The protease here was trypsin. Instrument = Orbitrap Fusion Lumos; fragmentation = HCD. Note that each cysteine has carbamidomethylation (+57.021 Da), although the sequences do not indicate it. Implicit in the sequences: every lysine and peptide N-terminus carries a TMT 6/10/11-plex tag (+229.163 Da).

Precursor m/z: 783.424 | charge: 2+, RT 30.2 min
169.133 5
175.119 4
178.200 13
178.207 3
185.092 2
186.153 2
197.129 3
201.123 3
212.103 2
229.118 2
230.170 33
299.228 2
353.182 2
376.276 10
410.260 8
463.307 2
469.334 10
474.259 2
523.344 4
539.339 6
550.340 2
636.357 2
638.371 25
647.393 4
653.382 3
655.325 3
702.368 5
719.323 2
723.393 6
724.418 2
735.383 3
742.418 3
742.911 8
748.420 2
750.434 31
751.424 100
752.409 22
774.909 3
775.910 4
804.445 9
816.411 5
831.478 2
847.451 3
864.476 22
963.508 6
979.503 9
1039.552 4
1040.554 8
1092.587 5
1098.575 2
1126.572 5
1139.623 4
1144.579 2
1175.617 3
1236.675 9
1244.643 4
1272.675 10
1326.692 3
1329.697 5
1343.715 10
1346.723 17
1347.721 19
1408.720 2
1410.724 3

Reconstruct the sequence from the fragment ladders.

With m/z 783.424 and charge 2+, the precursor has a neutral mass of 1564.833 Da.

y ions in order from the C-terminus, measured from water plus a proton (19.018):
y1 376.276: +357.258 = K(+229.16)
y2 539.339: +163.063 = Y
y3 653.382: +114.043 = N
y4 750.434: +97.052 = P
y5 864.476: +114.042 = N
y6 979.503: +115.027 = D
y7 1092.587: +113.084 = L/I
MH+ minus the last y ion: 473.25 = a gap (could be M(+15.99) + P, after taking off the terminal +229.16, in either order)

Series: b; read from: N-terminus; start: a proton (1.007):
b2 474.259: +473.252 = a gap (could be D + E, or M(+15.99) + P, after taking off the terminal +229.16, in either order)
b4 702.368: +228.109 = a gap (could be D + L/I, or E + V, or M + P, in either order)
b5 816.411: +114.043 = N

From these steps alone: <gap 473.252>LDNPNYK. Any L could be I.

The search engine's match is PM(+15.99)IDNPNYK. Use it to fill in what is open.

Gap 473.252 -> (+229.16)-PM(+15.99) (473.251)
The whole peptide comes to 1564.833 Da, against 1564.833 measured.

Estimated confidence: firm
Fragment ions: 230.170 -> intact tag; 299.228 -> a1; 376.276 -> y1; 410.260 -> b2-CH4SO; 474.259 -> b2; 523.344 -> b3-CH4SO; 539.339 -> y2; 636.357 -> y3-NH3; 638.371 -> b4-CH4SO; 653.382 -> y3; 702.368 -> b4; 750.434 -> y4; 751.424 -> precursor-CH4SO^2; 752.409 -> b5-CH4SO; 774.909 -> precursor-NH3^2; 816.411 -> b5; 847.451 -> y5-NH3; 864.476 -> y5; 963.508 -> b7-CH4SO; 979.503 -> y6; 1092.587 -> y7; 1126.572 -> b8-CH4SO; 1175.617 -> y8-CH4SO